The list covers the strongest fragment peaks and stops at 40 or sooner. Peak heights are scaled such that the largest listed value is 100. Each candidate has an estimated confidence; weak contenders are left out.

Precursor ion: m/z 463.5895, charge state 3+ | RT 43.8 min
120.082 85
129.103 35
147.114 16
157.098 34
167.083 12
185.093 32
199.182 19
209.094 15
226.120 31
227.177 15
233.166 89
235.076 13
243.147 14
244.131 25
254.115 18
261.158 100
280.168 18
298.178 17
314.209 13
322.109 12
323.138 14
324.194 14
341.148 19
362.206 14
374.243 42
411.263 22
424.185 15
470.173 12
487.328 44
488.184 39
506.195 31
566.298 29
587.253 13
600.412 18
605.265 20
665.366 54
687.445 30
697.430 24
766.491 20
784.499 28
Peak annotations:
- y2+, 261.158
- y4+, 487.328
- y3+, 374.243
- b5-H2O+, 488.184
- y1-H2O+, 129.103
- a2+, 157.098
- b2+, 185.093
- b5+, 506.195
- y6+, 687.445
- y7+, 784.499
- a3+, 244.131
- int(PSIL), 411.263
- b6+, 605.265
- y7-H2O+, 766.491
- b4-H2O+, 341.148
- int(IL-CO), 199.182
- b3-H2O+, 254.115
- int(PSI-H2O), 280.168
- y5+, 600.412
- int(PSI), 298.178
- y1+, 147.114
- int(IL), 227.177
- y2-H2O+, 243.147
- int(SIL), 314.209
- int(SM[Oxidation]), 235.076
- b6-H2O+, 587.253
- int(SSM[Oxidation]), 322.109
- b2-H2O+, 167.083
Peptide call: SPSSM[Oxidation]VPSILINK [near certain, 99%]
Elemental formula: C60H105N15O20S | Monoisotopic mass: 1387.7381 Da | Precursor error: +6.2 ppm | Bonds covered: 9 of 12 | Protein match: Glutathione hydrolase 5 proenzyme (GGT5, P36269) | Neutral mass: 1387.747 Da | Stretches of unproven order: S1-P2, S3-M5

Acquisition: Sampled organism(s): Homo sapiens. For digestion, trypsin was used. Precursor fragmentation: HCD.